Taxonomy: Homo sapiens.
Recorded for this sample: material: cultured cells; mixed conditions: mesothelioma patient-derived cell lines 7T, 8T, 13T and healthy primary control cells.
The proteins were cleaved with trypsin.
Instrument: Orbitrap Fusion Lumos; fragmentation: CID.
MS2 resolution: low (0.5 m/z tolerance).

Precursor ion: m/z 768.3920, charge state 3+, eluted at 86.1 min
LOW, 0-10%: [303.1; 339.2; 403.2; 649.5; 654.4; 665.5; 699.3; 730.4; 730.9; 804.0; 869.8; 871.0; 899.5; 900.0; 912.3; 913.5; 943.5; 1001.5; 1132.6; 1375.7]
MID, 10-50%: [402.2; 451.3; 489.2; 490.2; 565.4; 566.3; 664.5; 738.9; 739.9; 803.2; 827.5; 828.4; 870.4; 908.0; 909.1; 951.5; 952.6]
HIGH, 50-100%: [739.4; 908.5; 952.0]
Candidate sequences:
* (ac)-MEVSPLQPVNENMQVNK(tmtpro) (confidence 0.99)
Modifications: acetylation on the N-terminus and a TMTpro tag on K17
Elemental formula: C92[13C]7H164N24[15N]2O32S2
Precursor mass error: -3.5 ppm
Explained intensity: 54%
Cleavages seen: 8 of 16
From protein: DNA topoisomerase 2-alpha (TOP2A, P11388)
Taxon: Homo sapiens
Order not shown by the fragments: M1-E2, P5-L6, P8-Q14
Assigned peaks:
739.4	y10²⁺
952.0	y14²⁺
565.4	y2
489.2	b4
908.0	y13²⁺
402.2	b3
803.2	y11²⁺
490.2	b4+i
827.5	b7
870.4	b15²⁺
664.5	y3
566.3	y2+i
451.3	y1
899.5	y13-NH3²⁺ or y13-H2O²⁺
730.4	y10-NH3²⁺ or y10-H2O²⁺
303.1	b2
699.3	b6
665.5	y3+i
1001.5	y15²⁺
403.2	b3+i